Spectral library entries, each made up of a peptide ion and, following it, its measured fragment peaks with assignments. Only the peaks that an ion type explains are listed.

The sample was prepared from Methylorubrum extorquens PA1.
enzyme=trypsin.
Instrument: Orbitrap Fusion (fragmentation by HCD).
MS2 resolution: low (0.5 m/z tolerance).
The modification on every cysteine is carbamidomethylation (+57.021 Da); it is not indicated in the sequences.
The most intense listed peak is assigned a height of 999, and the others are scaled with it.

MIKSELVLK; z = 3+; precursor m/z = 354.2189
- m/z 129.1, abundance 999, annotation y1-H2O
- m/z 147.2, abundance 381, annotation y1
- m/z 217.1, abundance 306, annotation a2
- m/z 245.1, abundance 36, annotation b2
- m/z 260.1, abundance 367, annotation y2
- m/z 359.2, abundance 125, annotation y3
- m/z 409.2, abundance 119, annotation y7++
- m/z 472.3, abundance 39, annotation y4
- m/z 589.4, abundance 31, annotation b5
- m/z 601.4, abundance 37, annotation y5
- m/z 688.5, abundance 170, annotation y6
- m/z 689.5, abundance 97, annotation y6 isotope
- m/z 816.5, abundance 86, annotation y7
Est. probability: 99%

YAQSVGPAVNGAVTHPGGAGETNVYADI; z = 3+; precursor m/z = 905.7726
- m/z 132.2, abundance 200, annotation y1
- m/z 136.1, abundance 999, annotation immonium Y
- m/z 207.2, abundance 221, annotation a2
- m/z 235.1, abundance 467, annotation b2
- m/z 247.1, abundance 626, annotation y2
- m/z 318.2, abundance 111, annotation y3
- m/z 450.2, abundance 113, annotation b4
- m/z 481.3, abundance 174, annotation y4
- m/z 531.3, abundance 295, annotation b5-H2O
- m/z 549.2, abundance 188, annotation b5
- m/z 606.3, abundance 113, annotation b6
- m/z 766.4, abundance 203, annotation b16-H2O++
- m/z 795.0, abundance 141, annotation b17-H2O++
- m/z 873.4, abundance 116, annotation b9
- m/z 1109.6, abundance 178, annotation y11
Est. probability: 99%

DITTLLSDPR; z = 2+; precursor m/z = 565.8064
- m/z 175.1, abundance 72, annotation y1
- m/z 201.1, abundance 462, annotation a2
- m/z 229.1, abundance 141, annotation b2
- m/z 254.1, abundance 21, annotation y2-H2O
- m/z 255.1, abundance 26, annotation y2-NH3
- m/z 272.1, abundance 999, annotation y2
- m/z 312.2, abundance 51, annotation b3-H2O
- m/z 330.2, abundance 57, annotation b3
- m/z 413.2, abundance 159, annotation b4-H2O
- m/z 414.3, abundance 16, annotation b4-H2O isotope
- m/z 431.2, abundance 21, annotation b4
- m/z 474.2, abundance 71, annotation y4
- m/z 475.2, abundance 14, annotation y4 isotope
- m/z 508.4, abundance 38, annotation y9++
- m/z 526.2, abundance 69, annotation b5-H2O
- m/z 527.3, abundance 20, annotation b5-H2O isotope
- m/z 587.4, abundance 179, annotation y5
- m/z 588.4, abundance 25, annotation y5 isotope
- m/z 639.4, abundance 30, annotation b6-H2O
- m/z 700.5, abundance 122, annotation y6
- m/z 701.5, abundance 35, annotation y6 isotope
- m/z 801.6, abundance 86, annotation y7
- m/z 802.6, abundance 15, annotation y7 isotope
- m/z 902.6, abundance 131, annotation y8
- m/z 903.6, abundance 28, annotation y8 isotope
Est. probability: 99%

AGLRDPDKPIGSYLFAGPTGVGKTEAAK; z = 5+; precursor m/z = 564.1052
- m/z 120.2, abundance 671, annotation immonium F
- m/z 129.2, abundance 138, annotation b2 or y1-H2O
- m/z 136.2, abundance 298, annotation immonium Y
- m/z 398.2, abundance 163, annotation b4
- m/z 481.3, abundance 139, annotation y10++
- m/z 513.4, abundance 235, annotation b5
- m/z 530.0, abundance 312, annotation y11++
- m/z 558.5, abundance 999, annotation y12++
- m/z 593.9, abundance 683, annotation y13++
- m/z 604.5, abundance 370, annotation b12++
- m/z 630.3, abundance 146, annotation y6-NH3
- m/z 667.8, abundance 476, annotation y14++
- m/z 686.2, abundance 615, annotation b13++
- m/z 704.4, abundance 380, annotation y7
- m/z 705.5, abundance 209, annotation y7 isotope
- m/z 724.3, abundance 181, annotation y15++ or b22+++
- m/z 725.4, abundance 308, annotation b7
- m/z 733.5, abundance 122, annotation b14-H2O++
- m/z 742.6, abundance 421, annotation b14++
- m/z 815.9, abundance 125, annotation b15++
- m/z 853.5, abundance 211, annotation b8
Est. probability: 99%

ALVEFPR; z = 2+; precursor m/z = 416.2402
- m/z 157.1, abundance 999, annotation a2
- m/z 175.2, abundance 143, annotation y1
- m/z 185.1, abundance 508, annotation b2
- m/z 255.1, abundance 194, annotation y2-NH3
- m/z 272.1, abundance 195, annotation y2
- m/z 284.2, abundance 58, annotation b3
- m/z 402.2, abundance 64, annotation y3-NH3
- m/z 419.2, abundance 535, annotation y3
- m/z 420.1, abundance 78, annotation y3 isotope
- m/z 530.3, abundance 87, annotation y4-H2O
- m/z 548.3, abundance 534, annotation y4
- m/z 549.2, abundance 101, annotation y4 isotope
- m/z 630.4, abundance 27, annotation y5-NH3
- m/z 647.4, abundance 739, annotation y5
- m/z 648.5, abundance 218, annotation y5 isotope
Est. probability: 99%